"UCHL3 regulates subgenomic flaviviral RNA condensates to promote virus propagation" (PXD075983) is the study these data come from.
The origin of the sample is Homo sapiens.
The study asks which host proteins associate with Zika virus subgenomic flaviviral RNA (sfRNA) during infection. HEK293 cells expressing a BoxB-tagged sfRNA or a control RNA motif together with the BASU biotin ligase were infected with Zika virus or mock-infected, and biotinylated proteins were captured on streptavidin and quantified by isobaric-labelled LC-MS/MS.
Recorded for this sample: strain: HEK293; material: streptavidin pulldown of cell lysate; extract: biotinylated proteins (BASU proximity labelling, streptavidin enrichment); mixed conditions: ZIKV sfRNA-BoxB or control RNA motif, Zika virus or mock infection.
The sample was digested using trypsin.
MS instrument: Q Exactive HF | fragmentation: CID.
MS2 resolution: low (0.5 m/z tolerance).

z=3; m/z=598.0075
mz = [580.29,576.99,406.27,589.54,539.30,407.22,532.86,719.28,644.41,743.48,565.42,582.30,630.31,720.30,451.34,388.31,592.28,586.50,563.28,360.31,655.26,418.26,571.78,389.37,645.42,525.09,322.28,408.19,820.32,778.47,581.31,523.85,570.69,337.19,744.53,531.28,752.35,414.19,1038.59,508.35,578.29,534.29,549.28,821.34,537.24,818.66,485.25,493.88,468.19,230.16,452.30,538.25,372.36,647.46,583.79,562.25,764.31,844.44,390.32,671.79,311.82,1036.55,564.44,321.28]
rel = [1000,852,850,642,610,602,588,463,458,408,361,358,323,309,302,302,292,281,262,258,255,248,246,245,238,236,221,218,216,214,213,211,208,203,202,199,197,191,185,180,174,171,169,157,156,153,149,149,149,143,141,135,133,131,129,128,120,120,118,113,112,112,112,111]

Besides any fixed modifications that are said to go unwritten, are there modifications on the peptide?
Yes, it is modified: a TMTpro tag on the N-terminus and oxidation on M11.

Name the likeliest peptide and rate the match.
- (tmtpro)-ILIVTQTPHYM(ox)R (confidence 0.99)

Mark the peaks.
| m/z | ion |
|---|---|
| 311.82 | y4++ |
| 322.28 | y2+ |
| 360.31 | y5++ |
| 418.26 | b1+ |
| 468.19 | y3-NH3+ |
| 485.25 | y3+ |
| 525.09 | y8++ |
| 531.28 | b2+ |
| 537.24 | b7++ |
| 576.99 | b8-H2O++ |
| 592.28 | p-H2O+++ |
| 644.41 | b3+ |
| 645.42 | b3+ 13C |
| 719.28 | y5+ |
| 743.48 | b4+ |
| 744.53 | b4+ 13C |
| 820.32 | y6+ |
| 844.44 | b5+ |

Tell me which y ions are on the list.
y2, y3, y4, y5, y6 and y8.

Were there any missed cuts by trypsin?
It has none.